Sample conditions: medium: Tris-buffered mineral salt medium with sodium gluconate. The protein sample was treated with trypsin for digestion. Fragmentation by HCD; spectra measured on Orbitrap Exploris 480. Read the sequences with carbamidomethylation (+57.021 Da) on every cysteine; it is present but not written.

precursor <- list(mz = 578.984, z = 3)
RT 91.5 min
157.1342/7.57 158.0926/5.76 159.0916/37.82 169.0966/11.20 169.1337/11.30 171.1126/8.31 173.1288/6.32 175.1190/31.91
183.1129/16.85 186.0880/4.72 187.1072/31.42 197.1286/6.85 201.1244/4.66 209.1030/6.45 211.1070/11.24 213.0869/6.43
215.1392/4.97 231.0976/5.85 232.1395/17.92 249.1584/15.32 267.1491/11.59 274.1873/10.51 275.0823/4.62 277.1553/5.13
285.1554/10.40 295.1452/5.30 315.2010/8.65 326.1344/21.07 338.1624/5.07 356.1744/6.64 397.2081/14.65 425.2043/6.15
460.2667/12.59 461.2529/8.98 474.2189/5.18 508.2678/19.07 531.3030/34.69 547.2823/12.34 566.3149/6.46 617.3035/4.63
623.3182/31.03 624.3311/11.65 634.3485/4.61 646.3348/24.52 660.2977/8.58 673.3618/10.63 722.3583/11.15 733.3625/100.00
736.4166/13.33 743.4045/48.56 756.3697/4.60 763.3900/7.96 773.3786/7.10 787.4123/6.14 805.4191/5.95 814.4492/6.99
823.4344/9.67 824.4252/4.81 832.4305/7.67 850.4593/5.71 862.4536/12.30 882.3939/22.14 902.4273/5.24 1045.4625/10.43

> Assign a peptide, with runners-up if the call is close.
1) HAFPLGLNAAPVTVDGR, probability 99%

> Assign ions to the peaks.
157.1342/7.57[?] 158.0926/5.76[y1-NH3] 159.0916/37.82[?] 169.0966/11.20[?] 169.1337/11.30[?] 171.1126/8.31[?] 173.1288/6.32[?] 175.1190/31.91[y1]
183.1129/16.85[?] 186.0880/4.72[?] 187.1072/31.42[?] 197.1286/6.85[?] 201.1244/4.66[?] 209.1030/6.45[b2] 211.1070/11.24[?] 213.0869/6.43[?]
215.1392/4.97[?] 231.0976/5.85[?] 232.1395/17.92[y2] 249.1584/15.32[?] 267.1491/11.59[?] 274.1873/10.51[?] 275.0823/4.62[?] 277.1553/5.13[?]
285.1554/10.40[int GLN] 295.1452/5.30[?] 315.2010/8.65[?] 326.1344/21.07[?] 338.1624/5.07[b3-H2O] 356.1744/6.64[b3] 397.2081/14.65[?] 425.2043/6.15[?]
460.2667/12.59[?] 461.2529/8.98[b9²⁺] 474.2189/5.18[?] 508.2678/19.07[?] 531.3030/34.69[?] 547.2823/12.34[y5] 566.3149/6.46[b5] 617.3035/4.63[?]
623.3182/31.03[b6] 624.3311/11.65[?] 634.3485/4.61[?] 646.3348/24.52[?] 660.2977/8.58[?] 673.3618/10.63[?] 722.3583/11.15[?] 733.3625/100.00[?]
736.4166/13.33[b7] 743.4045/48.56[y7] 756.3697/4.60[?] 763.3900/7.96[?] 773.3786/7.10[?] 787.4123/6.14[?] 805.4191/5.95[?] 814.4492/6.99[y8]
823.4344/9.67[?] 824.4252/4.81[?] 832.4305/7.67[b8-H2O] 850.4593/5.71[b8] 862.4536/12.30[?] 882.3939/22.14[?] 902.4273/5.24[?] 1045.4625/10.43[?]

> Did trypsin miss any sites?
None present.

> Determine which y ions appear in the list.
y1, y2, y5, y7 and y8.

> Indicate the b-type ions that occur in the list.
b2, b3, b5, b6, b7, b8 and b9.